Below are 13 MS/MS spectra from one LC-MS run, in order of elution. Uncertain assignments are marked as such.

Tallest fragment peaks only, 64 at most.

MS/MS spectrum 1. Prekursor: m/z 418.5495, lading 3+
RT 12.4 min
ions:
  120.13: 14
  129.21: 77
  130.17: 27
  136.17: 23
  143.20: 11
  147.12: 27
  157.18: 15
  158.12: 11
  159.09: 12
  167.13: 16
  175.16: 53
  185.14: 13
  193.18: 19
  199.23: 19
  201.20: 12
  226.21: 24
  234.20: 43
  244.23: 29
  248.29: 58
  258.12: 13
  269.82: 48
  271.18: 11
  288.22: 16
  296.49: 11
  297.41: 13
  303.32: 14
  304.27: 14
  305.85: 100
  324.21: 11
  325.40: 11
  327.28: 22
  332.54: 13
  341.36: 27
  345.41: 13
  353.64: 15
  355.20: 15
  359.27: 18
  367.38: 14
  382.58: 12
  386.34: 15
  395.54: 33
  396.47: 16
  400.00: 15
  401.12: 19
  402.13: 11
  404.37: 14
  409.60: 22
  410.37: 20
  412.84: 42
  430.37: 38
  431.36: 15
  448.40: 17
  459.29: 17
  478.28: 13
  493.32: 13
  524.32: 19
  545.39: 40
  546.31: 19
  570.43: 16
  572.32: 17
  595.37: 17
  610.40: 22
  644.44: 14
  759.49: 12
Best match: GSRH(+57.02)DVDAALR (possible); alternatively (+57.02)-GSRHDVDAALR (possible)
Organism: Exaiptasia diaphana
Peak annotations (top candidate): [(175.16, "y1"), (288.22, "y2"), (359.27, "y3"), (430.37, "y4"), (545.39, "y5"), (644.44, "y6"), (759.49, "y7"), (248.29, "b4^2"), (610.40, "b5"), (305.85, "b5^2"), (355.20, "b6^2"), (448.40, "b8^2"), (157.18, "y1-H2O"), (478.28, "b4-NH3"), (431.36, "y4 iso1"), (546.31, "y5 iso1")]

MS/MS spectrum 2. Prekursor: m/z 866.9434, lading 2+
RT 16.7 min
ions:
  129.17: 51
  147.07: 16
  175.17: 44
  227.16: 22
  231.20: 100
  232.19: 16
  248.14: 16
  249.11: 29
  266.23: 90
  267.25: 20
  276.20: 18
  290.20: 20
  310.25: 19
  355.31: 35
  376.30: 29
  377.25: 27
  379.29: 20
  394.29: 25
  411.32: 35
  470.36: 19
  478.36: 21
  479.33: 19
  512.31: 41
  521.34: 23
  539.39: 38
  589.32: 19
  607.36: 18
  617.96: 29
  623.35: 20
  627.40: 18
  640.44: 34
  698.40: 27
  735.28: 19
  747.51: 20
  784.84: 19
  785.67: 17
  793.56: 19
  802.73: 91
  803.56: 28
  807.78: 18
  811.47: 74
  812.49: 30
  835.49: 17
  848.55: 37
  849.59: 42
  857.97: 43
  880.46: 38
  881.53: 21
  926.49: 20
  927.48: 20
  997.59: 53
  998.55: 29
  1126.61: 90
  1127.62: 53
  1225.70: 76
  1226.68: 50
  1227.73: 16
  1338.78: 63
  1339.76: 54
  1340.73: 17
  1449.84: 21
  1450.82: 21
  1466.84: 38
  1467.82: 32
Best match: KHQLVEADIAAHEDR picked at isotope +1 (confident)
Modified residues: none; Theoretical neutral mass: 1730.8700 Da; Organism: Exaiptasia diaphana
Peak annotations: [(175.17, "y1"), (290.20, "y2"), (627.40, "y5"), (698.40, "y6"), (811.47, "y7"), (926.49, "y8"), (997.59, "y9"), (1126.61, "y10"), (1225.70, "y11"), (1338.78, "y12"), (1466.84, "y13"), (802.73, "y14^2"), (266.23, "b2"), (394.29, "b3"), (1449.84, "y13-NH3"), (248.14, "b2-H2O"), (249.11, "b2-NH3"), (376.30, "b3-H2O"), (793.56, "y7-H2O or y14-H2O^2"), (812.49, "y7 iso1"), (998.55, "y9 iso1"), (1127.62, "y10 iso1"), (1226.68, "y11 iso1"), (1339.76, "y12 iso1"), (1450.82, "y13-NH3 iso1"), (1467.82, "y13 iso1")]

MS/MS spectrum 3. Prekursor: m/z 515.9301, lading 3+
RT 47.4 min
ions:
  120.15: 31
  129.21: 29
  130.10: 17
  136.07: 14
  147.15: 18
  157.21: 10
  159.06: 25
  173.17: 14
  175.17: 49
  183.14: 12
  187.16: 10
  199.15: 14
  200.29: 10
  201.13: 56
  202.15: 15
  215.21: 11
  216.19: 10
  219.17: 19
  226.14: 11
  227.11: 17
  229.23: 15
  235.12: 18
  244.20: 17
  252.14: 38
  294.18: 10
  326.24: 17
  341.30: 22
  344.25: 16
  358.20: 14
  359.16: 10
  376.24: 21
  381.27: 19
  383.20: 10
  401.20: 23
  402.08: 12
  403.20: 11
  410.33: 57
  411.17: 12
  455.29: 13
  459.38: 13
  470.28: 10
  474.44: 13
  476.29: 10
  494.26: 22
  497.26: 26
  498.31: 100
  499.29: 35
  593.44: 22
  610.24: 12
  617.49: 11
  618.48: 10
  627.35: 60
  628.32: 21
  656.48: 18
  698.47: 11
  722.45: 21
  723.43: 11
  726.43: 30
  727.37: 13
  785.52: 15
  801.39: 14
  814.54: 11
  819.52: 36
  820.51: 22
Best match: NHPYDVPEVISFK picked at isotope +1 (confident)
Modified residues: none; Theoretical neutral mass: 1543.7671 Da; Organism: Exaiptasia diaphana
Peak annotations: [(147.15, "y1"), (294.18, "y2"), (381.27, "y3"), (593.44, "y5"), (722.45, "y6"), (819.52, "y7"), (410.33, "y7^2"), (252.14, "b2"), (175.17, "b3^2"), (627.35, "b5"), (726.43, "b6"), (476.29, "y4-H2O"), (235.12, "b2-NH3"), (610.24, "b5-NH3"), (494.26, "y4 or b4-H2O"), (120.15, "imm(F)"), (136.07, "imm(Y)"), (628.32, "b5 iso1"), (723.43, "y6 iso1"), (727.37, "b6 iso1"), (820.51, "y7 iso1")]

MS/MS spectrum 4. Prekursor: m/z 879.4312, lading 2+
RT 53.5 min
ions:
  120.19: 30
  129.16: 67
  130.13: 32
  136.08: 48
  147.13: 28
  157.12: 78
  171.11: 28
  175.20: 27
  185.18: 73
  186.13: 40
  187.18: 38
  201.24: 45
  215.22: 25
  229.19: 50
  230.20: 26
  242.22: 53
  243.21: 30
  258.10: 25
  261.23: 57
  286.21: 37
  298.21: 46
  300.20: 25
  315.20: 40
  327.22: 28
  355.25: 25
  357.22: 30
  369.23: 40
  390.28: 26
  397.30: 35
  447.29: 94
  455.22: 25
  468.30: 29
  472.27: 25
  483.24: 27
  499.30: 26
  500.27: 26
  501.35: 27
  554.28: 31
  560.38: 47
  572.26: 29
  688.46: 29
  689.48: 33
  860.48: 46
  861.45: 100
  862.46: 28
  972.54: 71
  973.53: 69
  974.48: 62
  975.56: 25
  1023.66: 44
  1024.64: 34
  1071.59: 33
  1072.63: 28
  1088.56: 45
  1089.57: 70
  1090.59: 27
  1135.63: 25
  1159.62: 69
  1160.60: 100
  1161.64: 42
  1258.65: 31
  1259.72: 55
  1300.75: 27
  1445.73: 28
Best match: ALQ(+0.98)GEVADLGDQLGEGGK (likely); alternatively ALQGEVADLGDQ(+0.98)LGEGGK (unlikely)
Peak annotations (top candidate): [(147.13, "y1"), (261.23, "y3"), (390.28, "y4"), (447.29, "y5"), (560.38, "y6"), (688.46, "y7"), (860.48, "y9"), (973.53, "y10"), (1088.56, "y11"), (1159.62, "y12"), (1258.65, "y13"), (185.18, "b2"), (500.27, "b5"), (129.16, "y1-H2O"), (483.24, "b5-NH3"), (157.12, "a2"), (286.21, "a3"), (472.27, "a5")]

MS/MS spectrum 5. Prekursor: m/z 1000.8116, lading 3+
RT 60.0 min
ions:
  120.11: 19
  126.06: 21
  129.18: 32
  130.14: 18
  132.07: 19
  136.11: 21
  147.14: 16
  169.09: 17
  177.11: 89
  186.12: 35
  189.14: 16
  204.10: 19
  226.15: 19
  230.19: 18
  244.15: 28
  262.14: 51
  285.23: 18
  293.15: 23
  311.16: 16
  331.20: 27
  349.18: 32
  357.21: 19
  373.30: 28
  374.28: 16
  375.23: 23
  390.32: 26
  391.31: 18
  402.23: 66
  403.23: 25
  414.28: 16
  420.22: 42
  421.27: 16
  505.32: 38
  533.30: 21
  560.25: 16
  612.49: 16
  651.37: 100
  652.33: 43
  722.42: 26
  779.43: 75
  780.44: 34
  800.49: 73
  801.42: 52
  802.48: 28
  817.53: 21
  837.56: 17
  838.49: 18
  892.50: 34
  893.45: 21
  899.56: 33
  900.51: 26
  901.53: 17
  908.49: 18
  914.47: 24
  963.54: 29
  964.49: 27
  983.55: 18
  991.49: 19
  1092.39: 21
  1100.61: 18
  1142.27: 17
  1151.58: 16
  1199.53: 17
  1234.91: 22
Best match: (+57.02)-FGSAIANVGSLNNDKYDDVAIGAPYEDK (likely)
Peak annotations: [(147.14, "y1"), (651.37, "y5"), (722.42, "y6"), (779.43, "y7"), (390.32, "y7^2"), (892.50, "y8"), (963.54, "y9"), (1142.27, "y21^2"), (1199.53, "y22^2"), (1234.91, "y23^2"), (349.18, "b3"), (420.22, "b4"), (533.30, "b5"), (817.53, "b8"), (129.18, "y1-H2O"), (331.20, "b3-H2O"), (402.23, "b4-H2O"), (800.49, "b8-NH3"), (177.11, "a1"), (505.32, "a5"), (244.15, "b2-H2O or y2-H2O"), (262.14, "b2 or y2"), (120.11, "imm(F)"), (136.11, "imm(Y)"), (403.23, "b4-H2O iso1"), (421.27, "b4 iso1"), (652.33, "y5 iso1"), (780.44, "y7 iso1"), (893.45, "y8 iso1")]

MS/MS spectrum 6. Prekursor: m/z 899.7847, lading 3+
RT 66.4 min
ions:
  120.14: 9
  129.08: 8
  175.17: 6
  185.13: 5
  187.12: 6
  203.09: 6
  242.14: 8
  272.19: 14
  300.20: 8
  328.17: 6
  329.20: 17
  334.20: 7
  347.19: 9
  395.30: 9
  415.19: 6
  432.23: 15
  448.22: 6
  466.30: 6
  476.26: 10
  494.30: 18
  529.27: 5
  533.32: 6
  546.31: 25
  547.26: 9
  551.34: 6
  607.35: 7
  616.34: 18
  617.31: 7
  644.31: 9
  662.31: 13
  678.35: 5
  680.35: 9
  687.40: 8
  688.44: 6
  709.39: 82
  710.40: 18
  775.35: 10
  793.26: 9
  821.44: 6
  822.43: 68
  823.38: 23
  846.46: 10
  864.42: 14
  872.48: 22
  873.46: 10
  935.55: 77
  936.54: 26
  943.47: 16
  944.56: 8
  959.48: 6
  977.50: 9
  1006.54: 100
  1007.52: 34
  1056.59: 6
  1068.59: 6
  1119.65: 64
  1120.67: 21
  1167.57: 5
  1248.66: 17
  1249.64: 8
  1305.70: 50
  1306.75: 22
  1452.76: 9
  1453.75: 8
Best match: KFSVSYQDLVDSGLTLAGQAPDDAAK picked at isotope +1 (probable)
Modified residues: none; Theoretical neutral mass: 2695.3341 Da; Organism: Exaiptasia diaphana
Peak annotations: [(616.34, "y6"), (687.40, "y7"), (872.48, "y9"), (943.47, "y10"), (1056.59, "y11"), (1068.59, "b9"), (129.08, "y1-H2O"), (272.19, "y3-NH3"), (822.43, "b7-H2O"), (120.14, "imm(F)"), (617.31, "y6 iso1"), (823.38, "b7-H2O iso1"), (873.46, "y9 iso1"), (944.56, "y10 iso1")]

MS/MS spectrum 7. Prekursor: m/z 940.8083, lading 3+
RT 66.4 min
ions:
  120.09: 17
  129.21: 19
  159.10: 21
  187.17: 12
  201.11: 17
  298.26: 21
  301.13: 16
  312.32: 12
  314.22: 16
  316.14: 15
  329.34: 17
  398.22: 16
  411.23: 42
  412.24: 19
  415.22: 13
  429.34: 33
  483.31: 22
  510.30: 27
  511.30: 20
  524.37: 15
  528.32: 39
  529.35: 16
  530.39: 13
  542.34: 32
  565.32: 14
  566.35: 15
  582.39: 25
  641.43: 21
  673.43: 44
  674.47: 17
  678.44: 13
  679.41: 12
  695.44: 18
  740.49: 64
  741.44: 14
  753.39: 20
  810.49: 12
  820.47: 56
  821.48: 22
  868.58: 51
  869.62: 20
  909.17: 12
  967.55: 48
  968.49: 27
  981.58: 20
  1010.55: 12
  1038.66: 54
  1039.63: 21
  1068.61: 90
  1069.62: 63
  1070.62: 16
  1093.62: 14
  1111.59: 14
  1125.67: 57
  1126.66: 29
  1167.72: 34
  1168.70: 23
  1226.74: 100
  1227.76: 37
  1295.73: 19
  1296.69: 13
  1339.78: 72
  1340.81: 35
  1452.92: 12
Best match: GNDKLPGAWATINGEQVTFFGSSLGPR picked at isotope +1 (probable)
Modified residues: none; Theoretical neutral mass: 2818.4038 Da
Peak annotations: [(329.34, "y3"), (529.35, "y5"), (673.43, "y7"), (820.47, "y8"), (967.55, "y9"), (1068.61, "y10"), (1167.72, "y11"), (1295.73, "y12"), (415.22, "b4"), (528.32, "b5"), (753.39, "b8"), (1010.55, "b10"), (1111.59, "b11"), (398.22, "b4-NH3"), (510.30, "b5-H2O"), (1093.62, "b11-H2O or b21-H2O^2"), (120.09, "imm(F)"), (159.10, "imm(W)"), (674.47, "y7 iso1"), (821.48, "y8 iso1"), (968.49, "y9 iso1"), (1168.70, "y11 iso1"), (1296.69, "y12 iso1")]

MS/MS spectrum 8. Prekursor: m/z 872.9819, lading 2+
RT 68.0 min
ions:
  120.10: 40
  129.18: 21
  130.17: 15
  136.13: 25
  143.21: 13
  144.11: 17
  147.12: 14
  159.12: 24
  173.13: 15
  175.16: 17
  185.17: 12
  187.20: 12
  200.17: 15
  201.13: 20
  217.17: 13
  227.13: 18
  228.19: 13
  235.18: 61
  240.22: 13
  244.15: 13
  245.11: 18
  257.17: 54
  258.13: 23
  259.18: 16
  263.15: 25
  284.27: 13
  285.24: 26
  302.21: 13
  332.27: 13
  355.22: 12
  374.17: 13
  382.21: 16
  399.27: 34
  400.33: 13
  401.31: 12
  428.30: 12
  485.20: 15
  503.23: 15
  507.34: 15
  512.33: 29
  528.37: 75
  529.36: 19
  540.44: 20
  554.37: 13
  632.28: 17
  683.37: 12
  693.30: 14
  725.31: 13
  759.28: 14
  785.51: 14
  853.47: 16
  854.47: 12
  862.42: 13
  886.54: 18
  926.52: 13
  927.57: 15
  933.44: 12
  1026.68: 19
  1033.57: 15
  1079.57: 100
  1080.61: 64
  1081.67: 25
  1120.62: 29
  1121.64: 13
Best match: (+57.02)-NINLLSFTGSIPVGQK (likely)
Peak annotations: [(147.12, "y1"), (332.27, "y3"), (528.37, "y5"), (785.51, "y8"), (886.54, "y9"), (1033.57, "y10"), (1120.62, "y11"), (285.24, "b2"), (399.27, "b3"), (512.33, "b4"), (129.18, "y1-H2O"), (382.21, "b3-NH3"), (144.11, "a1"), (257.17, "a2"), (120.10, "imm(F)"), (529.36, "y5 iso1"), (1121.64, "y11 iso1")]

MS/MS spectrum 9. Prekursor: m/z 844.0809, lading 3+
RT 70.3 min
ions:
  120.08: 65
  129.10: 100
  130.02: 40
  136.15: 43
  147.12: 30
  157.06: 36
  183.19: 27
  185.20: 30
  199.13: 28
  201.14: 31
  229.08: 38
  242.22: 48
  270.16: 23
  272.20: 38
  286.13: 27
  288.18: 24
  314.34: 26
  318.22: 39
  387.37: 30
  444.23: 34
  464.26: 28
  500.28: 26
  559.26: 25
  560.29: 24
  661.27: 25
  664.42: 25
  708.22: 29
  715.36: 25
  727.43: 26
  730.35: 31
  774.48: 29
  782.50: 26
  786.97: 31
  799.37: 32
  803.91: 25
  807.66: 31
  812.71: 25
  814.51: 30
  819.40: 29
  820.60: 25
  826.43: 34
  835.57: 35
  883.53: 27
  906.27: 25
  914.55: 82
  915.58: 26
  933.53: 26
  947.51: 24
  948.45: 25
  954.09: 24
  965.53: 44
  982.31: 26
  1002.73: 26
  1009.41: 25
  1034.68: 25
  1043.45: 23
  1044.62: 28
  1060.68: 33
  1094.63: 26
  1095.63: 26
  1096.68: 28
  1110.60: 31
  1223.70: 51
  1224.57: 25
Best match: GVDLGFIVDSSESITDDDFIKEK picked at isotope +1 (probable)
Modified residues: none; Theoretical neutral mass: 2528.2170 Da
Peak annotations: [(147.12, "y1"), (664.42, "y5"), (1009.41, "y8"), (1110.60, "y9"), (1223.70, "y10"), (807.66, "y14^2"), (914.55, "y16^2"), (1044.62, "y18^2"), (157.06, "b2"), (272.20, "b3"), (933.53, "b18^2"), (500.28, "y4-NH3"), (129.10, "a2 or y1-H2O"), (120.08, "imm(F)"), (1224.57, "y10 iso1")]

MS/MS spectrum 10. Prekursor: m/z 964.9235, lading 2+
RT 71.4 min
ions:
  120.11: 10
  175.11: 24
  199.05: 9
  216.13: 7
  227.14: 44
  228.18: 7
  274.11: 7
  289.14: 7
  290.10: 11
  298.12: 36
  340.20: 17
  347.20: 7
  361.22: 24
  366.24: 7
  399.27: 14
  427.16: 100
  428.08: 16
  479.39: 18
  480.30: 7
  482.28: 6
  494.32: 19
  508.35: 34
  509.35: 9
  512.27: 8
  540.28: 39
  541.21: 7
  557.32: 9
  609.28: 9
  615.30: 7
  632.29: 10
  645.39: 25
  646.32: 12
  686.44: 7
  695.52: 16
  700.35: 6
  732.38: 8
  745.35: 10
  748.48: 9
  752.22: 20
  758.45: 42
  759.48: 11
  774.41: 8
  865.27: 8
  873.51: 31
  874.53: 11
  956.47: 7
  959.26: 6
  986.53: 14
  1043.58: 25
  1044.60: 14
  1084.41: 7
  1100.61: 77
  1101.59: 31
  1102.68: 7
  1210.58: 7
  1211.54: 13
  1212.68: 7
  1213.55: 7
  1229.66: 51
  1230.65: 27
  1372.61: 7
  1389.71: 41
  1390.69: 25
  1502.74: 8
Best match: C(+39.99)GPELC(+57.02)EGGLDLHFWR (likely)
Peak annotations: [(175.11, "y1"), (361.22, "y2"), (508.35, "y3"), (645.39, "y4"), (758.45, "y5"), (873.51, "y6"), (986.53, "y7"), (1043.58, "y8"), (1100.61, "y9"), (1229.66, "y10"), (615.30, "y10^2"), (1389.71, "y11"), (695.52, "y11^2"), (1502.74, "y12"), (752.22, "y12^2"), (298.12, "b3"), (427.16, "b4"), (540.28, "b5"), (700.35, "b6"), (1211.54, "y10-H2O"), (1372.61, "y11-NH3"), (686.44, "y11-H2O^2"), (399.27, "a4"), (512.27, "a5"), (120.11, "imm(F)"), (428.08, "b4 iso1"), (509.35, "y3 iso1"), (541.21, "b5 iso1"), (646.32, "y4 iso1"), (759.48, "y5 iso1"), (874.53, "y6 iso1"), (1044.60, "y8 iso1"), (1101.59, "y9 iso1"), (1230.65, "y10 iso1"), (1390.69, "y11 iso1")]

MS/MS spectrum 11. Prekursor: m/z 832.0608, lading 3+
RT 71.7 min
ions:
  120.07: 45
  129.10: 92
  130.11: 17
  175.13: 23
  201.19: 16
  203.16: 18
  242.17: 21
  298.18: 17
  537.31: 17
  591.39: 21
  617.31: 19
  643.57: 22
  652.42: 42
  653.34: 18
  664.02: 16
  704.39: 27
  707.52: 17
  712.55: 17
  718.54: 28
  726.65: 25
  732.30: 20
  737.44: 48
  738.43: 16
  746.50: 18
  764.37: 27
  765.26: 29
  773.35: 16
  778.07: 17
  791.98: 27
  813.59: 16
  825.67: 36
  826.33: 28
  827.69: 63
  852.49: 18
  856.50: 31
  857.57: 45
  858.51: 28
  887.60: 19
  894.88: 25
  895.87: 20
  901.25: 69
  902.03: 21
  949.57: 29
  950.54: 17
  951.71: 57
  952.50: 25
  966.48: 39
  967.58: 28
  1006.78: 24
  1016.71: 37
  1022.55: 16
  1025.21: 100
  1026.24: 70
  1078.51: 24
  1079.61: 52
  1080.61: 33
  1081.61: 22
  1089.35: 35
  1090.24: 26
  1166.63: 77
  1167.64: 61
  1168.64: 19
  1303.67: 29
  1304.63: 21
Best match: unknown

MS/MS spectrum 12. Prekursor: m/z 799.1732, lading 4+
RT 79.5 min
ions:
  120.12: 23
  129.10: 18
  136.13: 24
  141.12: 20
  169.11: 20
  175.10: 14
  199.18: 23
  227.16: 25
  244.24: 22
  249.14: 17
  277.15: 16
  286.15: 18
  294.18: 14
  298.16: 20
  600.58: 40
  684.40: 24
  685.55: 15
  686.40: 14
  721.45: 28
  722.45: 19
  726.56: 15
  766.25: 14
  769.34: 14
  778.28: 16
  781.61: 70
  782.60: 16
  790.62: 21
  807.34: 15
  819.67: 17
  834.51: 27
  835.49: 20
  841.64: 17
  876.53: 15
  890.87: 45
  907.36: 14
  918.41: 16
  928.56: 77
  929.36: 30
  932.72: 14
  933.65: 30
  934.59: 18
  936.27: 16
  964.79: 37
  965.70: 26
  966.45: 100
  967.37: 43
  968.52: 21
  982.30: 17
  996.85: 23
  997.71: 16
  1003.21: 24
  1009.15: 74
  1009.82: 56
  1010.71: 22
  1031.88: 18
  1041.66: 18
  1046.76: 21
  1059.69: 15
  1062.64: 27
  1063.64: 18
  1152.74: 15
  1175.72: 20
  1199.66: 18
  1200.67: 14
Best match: APEILFRPDLIGEENEGIHEVLSFAIQR picked at isotope +1 (confident)
Modified residues: none; Theoretical neutral mass: 3191.6615 Da; Organism: Exaiptasia diaphana
Peak annotations: [(175.10, "y1"), (244.24, "y4^2"), (721.45, "y6"), (834.51, "y7"), (933.65, "y8"), (1062.64, "y9"), (1199.66, "y10"), (600.58, "y10^2"), (807.34, "y14^2"), (936.27, "y16^2"), (964.79, "y17^2"), (841.64, "y22^3"), (890.87, "y23^3"), (928.56, "y24^3"), (1009.15, "y26^3"), (169.11, "b2"), (298.16, "b3"), (1152.74, "b10"), (726.56, "b13^2"), (286.15, "y2-NH3"), (141.12, "a2"), (120.12, "imm(F)"), (934.59, "y8 iso1"), (1063.64, "y9 iso1"), (1200.67, "y10 iso1")]

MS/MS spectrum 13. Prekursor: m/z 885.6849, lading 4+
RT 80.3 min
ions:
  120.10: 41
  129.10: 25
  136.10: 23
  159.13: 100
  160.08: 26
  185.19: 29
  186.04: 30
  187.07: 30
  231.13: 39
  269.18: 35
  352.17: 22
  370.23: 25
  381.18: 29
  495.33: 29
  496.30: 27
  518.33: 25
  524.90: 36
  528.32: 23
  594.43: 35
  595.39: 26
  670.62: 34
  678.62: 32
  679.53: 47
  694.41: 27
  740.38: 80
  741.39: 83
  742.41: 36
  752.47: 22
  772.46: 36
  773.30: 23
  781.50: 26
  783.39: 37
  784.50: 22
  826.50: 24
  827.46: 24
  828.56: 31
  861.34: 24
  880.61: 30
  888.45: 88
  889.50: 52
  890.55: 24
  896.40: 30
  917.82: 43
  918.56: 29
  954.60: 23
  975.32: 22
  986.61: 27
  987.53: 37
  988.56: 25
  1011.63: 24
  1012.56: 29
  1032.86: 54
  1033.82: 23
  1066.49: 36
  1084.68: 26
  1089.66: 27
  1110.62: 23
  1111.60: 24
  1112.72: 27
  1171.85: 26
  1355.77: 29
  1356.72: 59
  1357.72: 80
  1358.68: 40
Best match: NEHETGDLSTIYDPSVVDSLFAARPHVPFLPD picked at isotope +1 (probable)
Modified residues: none; Theoretical neutral mass: 3537.7052 Da; Organism: Exaiptasia diaphana
Peak annotations: [(231.13, "y2"), (740.38, "y13^2"), (594.43, "y16^3"), (1032.86, "y19^2"), (1171.85, "y21^2"), (781.50, "y21^3"), (381.18, "b3"), (783.39, "b7"), (896.40, "b8"), (1084.68, "b10"), (120.10, "imm(F)"), (136.10, "imm(Y)"), (784.50, "b7 iso1")]

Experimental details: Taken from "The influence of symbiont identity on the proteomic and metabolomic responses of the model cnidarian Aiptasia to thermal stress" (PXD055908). The sample is from Exaiptasia diaphana. Sample details: material: host tissue fraction (symbionts removed). For digestion, trypsin was used. The peptide ions were fragmented by HCD; the mass spectrometer was Orbitrap Fusion Lumos. Fragment masses are of low resolution, good to about 0.5 m/z.